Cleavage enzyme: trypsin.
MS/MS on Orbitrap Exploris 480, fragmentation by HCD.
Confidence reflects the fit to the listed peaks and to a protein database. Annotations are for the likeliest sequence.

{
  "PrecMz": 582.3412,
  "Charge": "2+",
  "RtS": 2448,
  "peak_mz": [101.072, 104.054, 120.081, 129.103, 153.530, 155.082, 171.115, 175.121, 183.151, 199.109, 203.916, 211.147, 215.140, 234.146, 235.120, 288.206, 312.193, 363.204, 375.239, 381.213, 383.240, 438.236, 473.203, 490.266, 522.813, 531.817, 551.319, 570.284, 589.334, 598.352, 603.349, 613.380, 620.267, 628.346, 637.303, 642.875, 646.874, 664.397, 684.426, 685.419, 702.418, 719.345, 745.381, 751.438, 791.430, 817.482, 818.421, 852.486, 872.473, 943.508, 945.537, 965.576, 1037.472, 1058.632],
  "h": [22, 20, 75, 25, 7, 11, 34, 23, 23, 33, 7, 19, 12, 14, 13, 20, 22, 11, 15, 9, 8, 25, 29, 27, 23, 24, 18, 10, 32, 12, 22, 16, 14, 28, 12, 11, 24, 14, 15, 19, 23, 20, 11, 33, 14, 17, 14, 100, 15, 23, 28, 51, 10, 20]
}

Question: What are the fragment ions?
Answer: y8 852.486, immonium F 120.081, y9 965.576, a2 171.115, b2 199.109, y7 751.438, y1-H2O 129.103, y4 438.236, y10(2+) 531.817, internal PL-CO 183.151, y10-H2O(2+) 522.813, b3 312.193, internal PL 211.147, y5 551.319, y6 664.397, y2 234.146, internal LT 215.140, y3-H2O 363.204, y3 381.213

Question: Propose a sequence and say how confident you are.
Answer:
  TPLTSLLGFSK | 99%

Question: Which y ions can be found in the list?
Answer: y2, y3, y4, y5, y6, y7, y8, y9 and y10.

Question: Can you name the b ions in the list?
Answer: b2 and b3.